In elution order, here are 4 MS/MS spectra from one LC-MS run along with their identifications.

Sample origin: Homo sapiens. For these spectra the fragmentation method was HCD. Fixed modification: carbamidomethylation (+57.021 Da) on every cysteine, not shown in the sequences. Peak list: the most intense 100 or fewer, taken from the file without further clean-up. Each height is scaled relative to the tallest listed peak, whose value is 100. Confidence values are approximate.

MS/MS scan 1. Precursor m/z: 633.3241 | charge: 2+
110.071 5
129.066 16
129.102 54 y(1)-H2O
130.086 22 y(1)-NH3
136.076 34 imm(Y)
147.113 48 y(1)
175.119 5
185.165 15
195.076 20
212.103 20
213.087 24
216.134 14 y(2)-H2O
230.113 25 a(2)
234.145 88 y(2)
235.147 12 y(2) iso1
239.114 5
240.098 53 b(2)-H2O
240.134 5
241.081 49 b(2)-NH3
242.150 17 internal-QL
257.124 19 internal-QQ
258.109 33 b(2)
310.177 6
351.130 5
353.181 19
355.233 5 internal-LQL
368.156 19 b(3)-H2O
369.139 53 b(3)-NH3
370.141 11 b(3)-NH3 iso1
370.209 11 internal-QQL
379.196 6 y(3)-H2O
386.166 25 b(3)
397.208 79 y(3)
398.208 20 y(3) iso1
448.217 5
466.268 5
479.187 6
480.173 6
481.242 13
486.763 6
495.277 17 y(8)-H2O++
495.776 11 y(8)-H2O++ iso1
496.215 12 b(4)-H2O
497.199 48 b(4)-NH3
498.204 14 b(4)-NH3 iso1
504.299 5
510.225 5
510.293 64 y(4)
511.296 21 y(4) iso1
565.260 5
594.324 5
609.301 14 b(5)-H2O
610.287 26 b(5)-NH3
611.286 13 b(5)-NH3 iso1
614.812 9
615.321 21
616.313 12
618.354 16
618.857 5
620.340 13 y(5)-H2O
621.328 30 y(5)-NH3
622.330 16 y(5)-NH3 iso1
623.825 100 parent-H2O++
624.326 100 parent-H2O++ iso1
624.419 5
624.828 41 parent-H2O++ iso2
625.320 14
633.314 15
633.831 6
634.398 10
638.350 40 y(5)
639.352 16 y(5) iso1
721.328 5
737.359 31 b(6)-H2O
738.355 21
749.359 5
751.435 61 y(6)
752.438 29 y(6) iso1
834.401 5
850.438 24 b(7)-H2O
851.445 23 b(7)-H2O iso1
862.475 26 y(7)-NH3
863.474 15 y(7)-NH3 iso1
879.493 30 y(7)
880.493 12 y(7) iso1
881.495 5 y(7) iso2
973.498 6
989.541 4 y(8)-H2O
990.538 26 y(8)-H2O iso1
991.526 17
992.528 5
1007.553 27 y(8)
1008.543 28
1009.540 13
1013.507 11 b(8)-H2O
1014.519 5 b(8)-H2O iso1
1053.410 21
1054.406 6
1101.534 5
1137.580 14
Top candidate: QEQQLQLYSK isolated at M+1 (90%)
Formula: C55H89N15O19
Neutral mass: 1264.634 Da (M+1 peak)

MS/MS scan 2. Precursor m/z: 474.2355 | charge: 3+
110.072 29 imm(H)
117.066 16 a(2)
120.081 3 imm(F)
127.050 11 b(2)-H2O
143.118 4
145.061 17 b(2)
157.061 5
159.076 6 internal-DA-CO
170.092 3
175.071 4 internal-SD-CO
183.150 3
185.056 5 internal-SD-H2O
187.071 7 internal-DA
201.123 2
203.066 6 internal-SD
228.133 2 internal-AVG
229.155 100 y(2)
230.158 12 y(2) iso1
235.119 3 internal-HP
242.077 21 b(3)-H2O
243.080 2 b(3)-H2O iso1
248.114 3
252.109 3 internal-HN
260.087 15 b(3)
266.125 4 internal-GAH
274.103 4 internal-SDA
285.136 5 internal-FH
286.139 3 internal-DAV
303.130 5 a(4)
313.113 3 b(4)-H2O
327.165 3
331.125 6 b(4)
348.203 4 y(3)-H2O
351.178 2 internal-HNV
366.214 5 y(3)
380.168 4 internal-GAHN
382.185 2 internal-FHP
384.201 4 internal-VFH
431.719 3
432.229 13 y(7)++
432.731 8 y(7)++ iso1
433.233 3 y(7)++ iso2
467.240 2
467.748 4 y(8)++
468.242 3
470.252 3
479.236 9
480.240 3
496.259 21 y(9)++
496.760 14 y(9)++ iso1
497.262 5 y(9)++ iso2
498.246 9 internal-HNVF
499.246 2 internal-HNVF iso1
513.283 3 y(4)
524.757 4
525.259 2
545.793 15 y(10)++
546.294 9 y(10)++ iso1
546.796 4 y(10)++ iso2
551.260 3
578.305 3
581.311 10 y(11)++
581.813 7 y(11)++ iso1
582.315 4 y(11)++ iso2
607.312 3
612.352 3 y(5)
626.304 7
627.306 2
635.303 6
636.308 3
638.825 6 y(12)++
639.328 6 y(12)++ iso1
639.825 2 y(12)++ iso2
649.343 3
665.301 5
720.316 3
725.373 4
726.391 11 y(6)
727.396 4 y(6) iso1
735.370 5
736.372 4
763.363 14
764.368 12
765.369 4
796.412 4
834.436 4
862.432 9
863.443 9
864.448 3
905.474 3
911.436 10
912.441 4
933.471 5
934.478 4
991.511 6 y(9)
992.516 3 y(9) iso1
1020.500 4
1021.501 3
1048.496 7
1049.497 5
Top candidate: GSDAVGAHNVFHPL (99%)
Formula: C63H93N19O19
Neutral mass: 1419.685 Da

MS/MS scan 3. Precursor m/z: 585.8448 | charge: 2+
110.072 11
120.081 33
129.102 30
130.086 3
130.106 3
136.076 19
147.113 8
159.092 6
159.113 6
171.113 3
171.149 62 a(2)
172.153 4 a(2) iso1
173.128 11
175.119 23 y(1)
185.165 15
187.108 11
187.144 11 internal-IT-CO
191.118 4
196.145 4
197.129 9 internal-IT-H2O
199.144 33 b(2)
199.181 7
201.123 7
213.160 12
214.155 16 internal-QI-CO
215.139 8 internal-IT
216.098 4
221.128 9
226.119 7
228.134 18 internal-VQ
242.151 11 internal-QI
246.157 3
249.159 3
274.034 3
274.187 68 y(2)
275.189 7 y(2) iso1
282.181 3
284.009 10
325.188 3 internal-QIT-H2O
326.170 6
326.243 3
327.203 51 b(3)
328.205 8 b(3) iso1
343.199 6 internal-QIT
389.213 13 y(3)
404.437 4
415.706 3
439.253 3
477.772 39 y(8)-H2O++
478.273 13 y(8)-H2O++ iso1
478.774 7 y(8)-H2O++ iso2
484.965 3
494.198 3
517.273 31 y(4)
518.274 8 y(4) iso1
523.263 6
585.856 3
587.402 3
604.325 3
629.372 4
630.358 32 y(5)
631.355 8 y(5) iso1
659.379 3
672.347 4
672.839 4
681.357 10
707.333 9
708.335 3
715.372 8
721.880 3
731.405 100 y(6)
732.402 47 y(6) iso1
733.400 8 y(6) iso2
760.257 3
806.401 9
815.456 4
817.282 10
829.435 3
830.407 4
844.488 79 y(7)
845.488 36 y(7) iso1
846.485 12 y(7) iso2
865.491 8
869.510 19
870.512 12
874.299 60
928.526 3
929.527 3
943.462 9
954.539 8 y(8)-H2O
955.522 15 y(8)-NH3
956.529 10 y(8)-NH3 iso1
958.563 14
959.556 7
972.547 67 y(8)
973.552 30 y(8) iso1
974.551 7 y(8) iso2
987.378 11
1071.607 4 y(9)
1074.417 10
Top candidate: VVQITLQDVR (99%)
Formula: C51H91N15O16
Neutral mass: 1169.675 Da

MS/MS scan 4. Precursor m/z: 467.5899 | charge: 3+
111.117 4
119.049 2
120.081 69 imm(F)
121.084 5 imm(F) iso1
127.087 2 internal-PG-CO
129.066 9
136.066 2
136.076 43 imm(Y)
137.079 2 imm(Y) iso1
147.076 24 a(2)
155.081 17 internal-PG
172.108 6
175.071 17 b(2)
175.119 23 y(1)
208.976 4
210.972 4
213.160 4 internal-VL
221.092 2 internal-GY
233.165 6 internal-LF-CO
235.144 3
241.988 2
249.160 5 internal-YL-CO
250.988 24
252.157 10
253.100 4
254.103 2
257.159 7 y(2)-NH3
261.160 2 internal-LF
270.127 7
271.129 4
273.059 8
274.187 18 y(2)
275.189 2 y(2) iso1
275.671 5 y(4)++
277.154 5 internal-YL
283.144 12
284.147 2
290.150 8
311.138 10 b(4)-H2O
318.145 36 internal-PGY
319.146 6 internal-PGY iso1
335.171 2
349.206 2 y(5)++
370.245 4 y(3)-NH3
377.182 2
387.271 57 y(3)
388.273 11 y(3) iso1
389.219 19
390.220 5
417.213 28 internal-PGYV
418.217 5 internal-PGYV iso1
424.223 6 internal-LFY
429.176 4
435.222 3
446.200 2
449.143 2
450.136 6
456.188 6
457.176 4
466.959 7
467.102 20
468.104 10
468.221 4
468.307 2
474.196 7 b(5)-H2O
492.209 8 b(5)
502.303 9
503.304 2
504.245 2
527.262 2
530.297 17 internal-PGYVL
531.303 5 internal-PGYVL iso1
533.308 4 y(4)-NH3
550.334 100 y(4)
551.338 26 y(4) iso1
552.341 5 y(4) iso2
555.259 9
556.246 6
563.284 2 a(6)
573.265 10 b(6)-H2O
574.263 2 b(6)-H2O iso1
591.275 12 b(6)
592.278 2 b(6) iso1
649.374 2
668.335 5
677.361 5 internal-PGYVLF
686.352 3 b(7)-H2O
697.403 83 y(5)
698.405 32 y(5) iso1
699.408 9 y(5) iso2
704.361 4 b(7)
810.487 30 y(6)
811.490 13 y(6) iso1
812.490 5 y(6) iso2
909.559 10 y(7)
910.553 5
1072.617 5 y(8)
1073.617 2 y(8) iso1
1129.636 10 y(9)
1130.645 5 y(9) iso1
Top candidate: SSPGYVLFYLVR (99%)
Formula: C68H101N15O17
Neutral mass: 1399.748 Da